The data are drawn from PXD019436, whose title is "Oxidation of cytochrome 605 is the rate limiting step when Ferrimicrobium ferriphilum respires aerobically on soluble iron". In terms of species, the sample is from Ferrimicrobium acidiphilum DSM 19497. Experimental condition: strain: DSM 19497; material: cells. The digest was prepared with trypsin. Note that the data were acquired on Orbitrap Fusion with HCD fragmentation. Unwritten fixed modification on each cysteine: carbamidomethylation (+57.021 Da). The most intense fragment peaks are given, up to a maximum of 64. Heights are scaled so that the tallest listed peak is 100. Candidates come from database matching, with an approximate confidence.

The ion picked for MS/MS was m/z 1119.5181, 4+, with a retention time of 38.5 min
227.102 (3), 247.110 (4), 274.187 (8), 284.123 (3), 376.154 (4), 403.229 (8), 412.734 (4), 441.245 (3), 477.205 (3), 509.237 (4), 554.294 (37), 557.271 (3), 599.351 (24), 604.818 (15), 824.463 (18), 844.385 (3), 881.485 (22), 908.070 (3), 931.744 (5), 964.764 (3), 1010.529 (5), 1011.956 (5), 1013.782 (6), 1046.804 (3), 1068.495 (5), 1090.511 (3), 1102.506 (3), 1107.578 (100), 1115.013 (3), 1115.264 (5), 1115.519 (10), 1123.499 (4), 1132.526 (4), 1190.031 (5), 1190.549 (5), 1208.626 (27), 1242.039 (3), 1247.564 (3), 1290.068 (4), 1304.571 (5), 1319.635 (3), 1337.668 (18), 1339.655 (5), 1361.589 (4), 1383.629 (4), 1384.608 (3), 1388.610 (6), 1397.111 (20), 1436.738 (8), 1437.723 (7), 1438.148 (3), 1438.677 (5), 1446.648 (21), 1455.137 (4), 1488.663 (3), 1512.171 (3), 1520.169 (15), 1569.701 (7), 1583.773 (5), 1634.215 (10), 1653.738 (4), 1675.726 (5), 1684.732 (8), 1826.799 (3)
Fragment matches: y2 +VR = 274.187 | y3 +E = 403.229 | y5 +PV = 599.351 | y7 +PQ = 824.463 | y7²⁺ = 412.734 | y8 +G = 881.485 | y8²⁺ = 441.245 | y9 +E = 1010.529 | y10 +P = 1107.578 | y10²⁺ = 554.294 | y11 +T = 1208.626 | y11²⁺ = 604.818 | y12 +E = 1337.668 | y13 +V = 1436.738 | y14 +M[+15.9949] = 1583.773 | b5 = 557.271 | b8 +SEA = 844.385 | b17²⁺ = 1011.956 | b18²⁺ +L = 1068.495 | b19²⁺ +Q = 1132.526 | b20²⁺ +D = 1190.031 | b22²⁺ +ND = 1304.571 | b24²⁺ +GG = 1361.589 | b24³⁺ = 908.070 | b25²⁺ +A = 1397.111 | b25³⁺ = 931.744 | b26²⁺ +V = 1446.648 | b26³⁺ = 964.764 | b27²⁺ +M[+15.9949] = 1520.169 | b27³⁺ = 1013.782 | b28²⁺ +V = 1569.701 | b28³⁺ = 1046.804 | b29²⁺ +E = 1634.215 | b30²⁺ +T = 1684.732 | b30³⁺ = 1123.499 | b25-NH3²⁺ = 1388.610 | b30-H2O²⁺ = 1675.726 | precursor-H2O⁴⁺ = 1115.013 | precursor-NH3⁴⁺ = 1115.264 | internal PE = 227.102 | internal VM[+15.9949] = 247.110 | internal PEG = 284.123 | internal M[+15.9949]VE = 376.154 | internal M[+15.9949]VET = 477.205 | internal PEGPQ = 509.237 | precursor-NH3⁴⁺ M+1 = 1115.519
Best hit: VDVGWSEAPEAHHW[+31.9898]ELFLQDNDGGAVM[+15.9949]VETPEGPQPVEVR
Estimated probability: 75%
Runners-up: another sequence or form (25%)
Measured neutral mass: 4474.043 Da